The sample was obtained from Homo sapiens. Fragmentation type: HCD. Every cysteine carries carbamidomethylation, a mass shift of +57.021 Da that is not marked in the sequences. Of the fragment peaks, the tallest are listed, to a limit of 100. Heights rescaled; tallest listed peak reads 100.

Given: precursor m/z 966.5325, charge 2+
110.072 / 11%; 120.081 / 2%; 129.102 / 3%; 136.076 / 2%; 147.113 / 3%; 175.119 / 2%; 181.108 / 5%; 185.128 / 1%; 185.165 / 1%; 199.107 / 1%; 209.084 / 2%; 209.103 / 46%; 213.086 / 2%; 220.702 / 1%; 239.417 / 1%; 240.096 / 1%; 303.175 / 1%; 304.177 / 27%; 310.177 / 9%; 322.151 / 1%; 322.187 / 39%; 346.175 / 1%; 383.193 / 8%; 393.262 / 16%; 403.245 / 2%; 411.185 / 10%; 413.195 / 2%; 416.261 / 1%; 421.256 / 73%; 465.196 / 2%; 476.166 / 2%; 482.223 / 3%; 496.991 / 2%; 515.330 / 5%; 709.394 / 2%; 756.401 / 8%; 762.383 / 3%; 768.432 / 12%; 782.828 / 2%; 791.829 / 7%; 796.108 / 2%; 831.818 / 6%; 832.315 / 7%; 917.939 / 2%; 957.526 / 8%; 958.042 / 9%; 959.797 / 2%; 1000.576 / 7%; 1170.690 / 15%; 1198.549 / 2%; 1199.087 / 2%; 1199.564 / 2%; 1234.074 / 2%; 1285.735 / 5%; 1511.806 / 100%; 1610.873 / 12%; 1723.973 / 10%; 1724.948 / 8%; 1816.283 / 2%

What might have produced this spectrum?
HALVPEDGIGSVIEVLQR (confident, 99%)

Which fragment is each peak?
110.072 imm(H), 175.119 y1, 181.108 a2, 185.128 int. AL, 209.103 b2, 303.175 y2, 304.177 b3-H2O, 322.187 b3, 393.262 a4, 403.245 b4-H2O, 416.261 y3, 421.256 b4, 515.330 y4, 756.401 y14^2+, 762.383 b7, 957.526 prec-H2O^2+, 1000.576 y9, 1170.690 y11, 1511.806 y14, 1610.873 y15, 1723.973 y16

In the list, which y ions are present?
y1, y2, y3, y4, y9, y11, y14, y15 and y16.

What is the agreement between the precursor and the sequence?
Calculated m/z 966.5311 implies an error of +1.5 ppm.

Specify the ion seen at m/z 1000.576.
Identity of m/z 1000.576: y9 - the last 9 residues (GSVIEVLQR), charge 1+.